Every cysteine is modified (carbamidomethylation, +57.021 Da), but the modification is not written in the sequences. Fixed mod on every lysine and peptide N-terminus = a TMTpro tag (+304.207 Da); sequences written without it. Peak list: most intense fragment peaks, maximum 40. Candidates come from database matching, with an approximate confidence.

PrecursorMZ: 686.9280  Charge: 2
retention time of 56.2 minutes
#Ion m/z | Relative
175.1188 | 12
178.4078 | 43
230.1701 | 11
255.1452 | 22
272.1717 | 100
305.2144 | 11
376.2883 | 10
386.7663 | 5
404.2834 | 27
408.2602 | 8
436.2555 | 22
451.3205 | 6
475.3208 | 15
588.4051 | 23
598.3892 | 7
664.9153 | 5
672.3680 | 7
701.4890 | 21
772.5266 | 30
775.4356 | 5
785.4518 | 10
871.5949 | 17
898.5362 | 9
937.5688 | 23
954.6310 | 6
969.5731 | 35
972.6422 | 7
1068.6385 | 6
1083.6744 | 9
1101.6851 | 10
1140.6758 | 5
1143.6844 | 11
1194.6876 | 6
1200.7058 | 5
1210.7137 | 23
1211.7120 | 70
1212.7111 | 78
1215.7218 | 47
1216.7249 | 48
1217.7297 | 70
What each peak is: y1 +R = 175.1188, y2 +P = 272.1717, y6 = 672.3680, y7 +L = 785.4518, y8 +L = 898.5362, y9 +A = 969.5731, b1 +V = 404.2834, b2 +A = 475.3208, b3 +L = 588.4051, b4 +L = 701.4890, b5 +A = 772.5266, b6 +V = 871.5949, b7 +T = 972.6422, b8 +E = 1101.6851, y2-17 = 255.1452, b7-18 = 954.6310, b8-18 = 1083.6744, a1 = 376.2883, whole tag = 305.2144
Top hit: VALLAVTEPR [very strong, 99%]
Modifications: only the fixed ones
Molecular formula: C56[13C]7H110N14[15N]2O17
Bond coverage: 9 of 9
Protein: CASP8-associated protein 2 (CASP8AP2, Q9UKL3)
Residues: 636-645
Measured neutral mass: 1371.841 Da
Order taken from the database: none

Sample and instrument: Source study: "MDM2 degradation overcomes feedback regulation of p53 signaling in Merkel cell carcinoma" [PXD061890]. The sample comes from Homo sapiens. Enzyme: trypsin. The peptide ions were fragmented by HCD; the mass spectrometer was Orbitrap Fusion Lumos.